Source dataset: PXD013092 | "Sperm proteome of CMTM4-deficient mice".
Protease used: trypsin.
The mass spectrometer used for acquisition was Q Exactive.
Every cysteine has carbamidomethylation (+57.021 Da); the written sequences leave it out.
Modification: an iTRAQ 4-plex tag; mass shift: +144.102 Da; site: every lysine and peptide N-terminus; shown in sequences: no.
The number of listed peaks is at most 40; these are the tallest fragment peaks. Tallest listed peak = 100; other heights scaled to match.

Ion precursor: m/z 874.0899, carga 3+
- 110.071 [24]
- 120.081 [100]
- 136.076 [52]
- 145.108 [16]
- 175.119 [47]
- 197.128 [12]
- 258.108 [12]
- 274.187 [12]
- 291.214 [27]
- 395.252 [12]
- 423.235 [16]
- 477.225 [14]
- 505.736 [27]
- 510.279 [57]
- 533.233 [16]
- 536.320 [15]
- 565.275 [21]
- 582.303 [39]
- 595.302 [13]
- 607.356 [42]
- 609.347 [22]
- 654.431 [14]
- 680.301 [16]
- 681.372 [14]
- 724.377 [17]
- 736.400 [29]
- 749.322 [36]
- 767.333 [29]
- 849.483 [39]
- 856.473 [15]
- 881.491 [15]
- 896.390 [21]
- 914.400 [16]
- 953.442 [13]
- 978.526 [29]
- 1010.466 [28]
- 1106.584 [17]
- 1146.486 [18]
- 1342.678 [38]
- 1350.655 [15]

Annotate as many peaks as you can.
[(175.119, "y1"), (423.235, "y3"), (536.320, "y4"), (607.356, "y5"), (736.400, "y6"), (849.483, "y7"), (978.526, "y8"), (1106.584, "y9"), (1350.655, "y11"), (395.252, "b2"), (510.279, "b3"), (609.347, "b4"), (724.377, "b5"), (953.442, "b7"), (477.225, "b7²⁺"), (1010.466, "b8"), (505.736, "b8²⁺"), (258.108, "internal-EQ"), (110.071, "H immonium"), (120.081, "F immonium"), (145.108, "cleaved tag")]

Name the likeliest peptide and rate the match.
1. LHDVN[Deamidated]NDGFLDEQELEALFTR (90%)
2. LHDVNN[Deamidated]DGFLDEQELEALFTR (5%)

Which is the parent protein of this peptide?
Nucleobindin-2 (Nucb2, P81117), residues 252 to 272.

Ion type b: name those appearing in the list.
b2, b3, b4, b5, b7 and b8.

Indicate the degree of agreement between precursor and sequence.
Calc. m/z 874.0931, error -3.7 ppm.

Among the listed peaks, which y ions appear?
y1, y3, y4, y5, y6, y7, y8, y9 and y11.